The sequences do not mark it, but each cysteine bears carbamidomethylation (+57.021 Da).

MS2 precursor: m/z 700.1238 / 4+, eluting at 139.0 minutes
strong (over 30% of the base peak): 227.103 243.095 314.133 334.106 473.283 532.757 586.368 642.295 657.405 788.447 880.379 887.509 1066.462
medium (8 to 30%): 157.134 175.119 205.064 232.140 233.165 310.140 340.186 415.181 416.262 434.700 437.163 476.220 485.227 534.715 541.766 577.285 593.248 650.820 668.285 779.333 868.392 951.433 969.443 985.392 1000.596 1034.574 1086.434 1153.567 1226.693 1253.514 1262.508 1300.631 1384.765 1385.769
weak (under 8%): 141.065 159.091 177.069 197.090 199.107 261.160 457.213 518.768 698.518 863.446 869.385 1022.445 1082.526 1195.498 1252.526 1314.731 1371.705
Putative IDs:
#1 ARNDANPETLAFIASPEIVMALGLAGR | very strong, 99%
Elemental formula: C122H201N35O38S | Error: +2.4 ppm | Matched intensity: 64% | Cleavages seen: 18 of 26 | Order taken from the database: A1-D4, A5-N6, P7-E8, A14-S15, P16-E17, L24-A25
Fragment ions:
y1: 175.119
PE-CO internal: 199.107
PE internal: 227.103
y2: 232.140
FI-CO internal: 233.165
FI internal: 261.160
SPE internal: 314.133
PEI internal: 340.186
y4: 416.262
b8++: 434.700
b4: 457.213
y5: 473.283
b9-H2O++: 476.220
b9++: 485.227
b10-H2O++: 532.757
b10++: 541.766
b11++: 577.285
y6: 586.368
b6: 642.295
b12++: 650.820
y7: 657.405
y8: 788.447
b8: 868.392
y9: 887.509
b9-H2O: 951.433
b9: 969.443
y10: 1000.596
b10: 1082.526
b11: 1153.567
y12: 1226.693
b12: 1300.631
y14: 1384.765
y14 isotope: 1385.769

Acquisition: Sample details: organism: Bdellovibrio bacteriovorus; material: cells; extract: whole cell extract; method: Q Exactive, HCD, 120 min gradient. The enzyme used for digestion was trypsin. The data were collected using HCD fragmentation.